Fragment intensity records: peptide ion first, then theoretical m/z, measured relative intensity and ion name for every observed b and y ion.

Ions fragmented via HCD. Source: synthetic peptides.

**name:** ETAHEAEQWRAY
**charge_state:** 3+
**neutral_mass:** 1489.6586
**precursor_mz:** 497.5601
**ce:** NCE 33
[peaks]
182.08 ... 16 y1
220.10 ... 1 b4^2
231.10 ... 1 b2
253.12 ... 5 y2
302.13 ... 1 b3
320.14 ... 4 b6^2
409.22 ... 31 y3
439.19 ... 7 b4
568.24 ... 6 b5
595.30 ... 100 y4
619.78 ... 2 b10^2
630.79 ... 3 y10^2
639.27 ... 7 b6
655.30 ... 1 b11^2
681.32 ... 1 y11^2
723.36 ... 35 y5
768.32 ... 8 b7
852.40 ... 7 y6
896.37 ... 1 b8
923.44 ... 5 y7
1052.48 ... 6 y8
END

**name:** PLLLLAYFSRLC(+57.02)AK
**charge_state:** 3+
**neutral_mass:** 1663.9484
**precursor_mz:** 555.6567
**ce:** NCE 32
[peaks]
147.11 ... 38 y1
211.14 ... 79 b2
614.83 ... 100 y10^2
671.37 ... 51 y11^2
727.91 ... 78 y12^2
734.40 ... 23 y6
784.46 ... 61 y13^2
881.47 ... 33 y7
1044.53 ... 28 y8
1115.57 ... 27 y9
END

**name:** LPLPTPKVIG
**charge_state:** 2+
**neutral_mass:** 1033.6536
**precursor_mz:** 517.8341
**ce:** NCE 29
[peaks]
189.12 ... 18 y2
211.14 ... 100 b2
257.17 ... 1 y5^2
288.19 ... 2 y3
307.70 ... 1 y6^2
324.23 ... 35 b3
356.22 ... 31 y7^2
374.24 ... 2 b7^2
412.77 ... 11 y8^2
416.29 ... 1 y4
421.28 ... 2 b4
423.78 ... 13 b8^2
461.29 ... 24 y9^2
480.32 ... 11 b9^2
513.34 ... 25 y5
522.33 ... 4 b5
614.39 ... 4 y6
711.44 ... 71 y7
747.48 ... 7 b7
824.52 ... 16 y8
846.54 ... 11 b8
921.58 ... 4 y9
959.63 ... 1 b9
END

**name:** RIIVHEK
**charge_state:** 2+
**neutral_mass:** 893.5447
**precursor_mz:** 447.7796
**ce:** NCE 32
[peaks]
147.11 ... 61 y1
276.16 ... 18 y2
310.21 ... 100 b5^2
374.73 ... 29 b6^2
482.34 ... 96 b4
619.40 ... 76 b5
748.45 ... 23 b6
END

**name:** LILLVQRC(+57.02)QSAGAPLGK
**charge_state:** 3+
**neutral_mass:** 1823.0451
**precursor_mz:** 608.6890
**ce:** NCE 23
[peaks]
147.11 ... 1 y1
204.13 ... 1 y2
227.18 ... 30 b2
340.26 ... 16 b3
414.27 ... 4 y4
418.79 ... 1 b7^2
453.34 ... 6 b4
542.33 ... 6 y6
552.41 ... 2 b5
562.83 ... 2 b9^2
572.80 ... 9 y11^2
606.35 ... 2 b10^2
613.37 ... 5 y7
636.83 ... 26 y12^2
680.47 ... 1 b6
686.36 ... 43 y13^2
700.40 ... 6 y8
742.90 ... 40 y14^2
799.45 ... 100 y15^2
828.46 ... 2 y9
855.99 ... 5 y16^2
END

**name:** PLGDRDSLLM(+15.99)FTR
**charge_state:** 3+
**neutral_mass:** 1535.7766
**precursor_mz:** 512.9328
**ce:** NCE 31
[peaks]
175.12 ... 8 y1
211.14 ... 20 b2
268.17 ... 3 b3
276.17 ... 4 y2
285.64 ... 2 y4^2
327.66 ... 2 b6^2
342.18 ... 3 y5^2
371.18 ... 4 b7^2
398.72 ... 2 y6^2
423.24 ... 11 y3
427.72 ... 7 b8^2
484.26 ... 7 b9^2
557.78 ... 3 b10^2
570.27 ... 14 y4
577.80 ... 5 y9^2
635.32 ... 4 y10^2
663.83 ... 100 y11^2
683.35 ... 7 y5
720.37 ... 75 y12^2
741.35 ... 5 b7
854.44 ... 11 b8
END

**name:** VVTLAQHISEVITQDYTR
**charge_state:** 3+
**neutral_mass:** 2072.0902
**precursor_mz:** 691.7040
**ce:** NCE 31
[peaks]
175.12 ... 26 y1
199.14 ... 45 b2
300.19 ... 13 b3
392.19 ... 11 y6^2
439.23 ... 24 y3
554.26 ... 26 y4
682.32 ... 48 y5
731.37 ... 23 y12^2
783.36 ... 100 y6
830.92 ... 17 y14^2
887.46 ... 24 y15^2
896.45 ... 53 y7
937.98 ... 57 y16^2
995.52 ... 20 y8
1078.59 ... 18 b10
1124.56 ... 11 y9
1177.66 ... 26 b11
1211.59 ... 55 y10
1324.67 ... 17 y11
END

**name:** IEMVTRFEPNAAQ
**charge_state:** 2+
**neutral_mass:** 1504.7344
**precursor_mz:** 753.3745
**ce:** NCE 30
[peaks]
147.08 ... 100 y1
218.11 ... 51 y2
243.13 ... 60 b2
289.15 ... 7 y3
365.70 ... 1 b6^2
374.17 ... 16 b3
403.19 ... 1 y4
473.24 ... 3 b4
500.25 ... 44 y5
503.75 ... 2 b8^2
552.28 ... 3 b9^2
574.29 ... 1 b5
609.30 ... 8 b10^2
629.29 ... 1 y6
644.82 ... 12 b11^2
680.34 ... 2 b12^2
730.39 ... 9 b6
776.36 ... 1 y7
877.46 ... 6 b7
932.46 ... 3 y8
1006.50 ... 53 b8
1033.51 ... 11 y9
1103.56 ... 1 b9
1132.57 ... 7 y10
1217.60 ... 9 b10
1263.61 ... 12 y11
1288.64 ... 18 b11
1359.67 ... 25 b12
1392.66 ... 2 y12
END

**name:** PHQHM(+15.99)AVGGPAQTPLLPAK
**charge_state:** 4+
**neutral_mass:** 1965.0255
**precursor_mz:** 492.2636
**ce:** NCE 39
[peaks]
147.11 ... 70 y1
218.15 ... 22 y2
235.12 ... 24 b2
250.62 ... 4 b4^2
292.14 ... 11 b8^3
315.20 ... 100 y3
319.72 ... 16 y6^2
324.14 ... 18 b5^2
359.66 ... 23 b6^2
363.18 ... 6 b3
409.19 ... 12 b7^2
428.29 ... 22 y4
437.70 ... 6 b8^2
466.21 ... 79 b9^2
500.24 ... 11 b4
514.74 ... 11 b10^2
541.37 ... 6 y5
550.26 ... 8 b11^2
614.29 ... 7 b12^2
638.42 ... 24 y6
817.38 ... 6 b7
931.42 ... 10 b9
END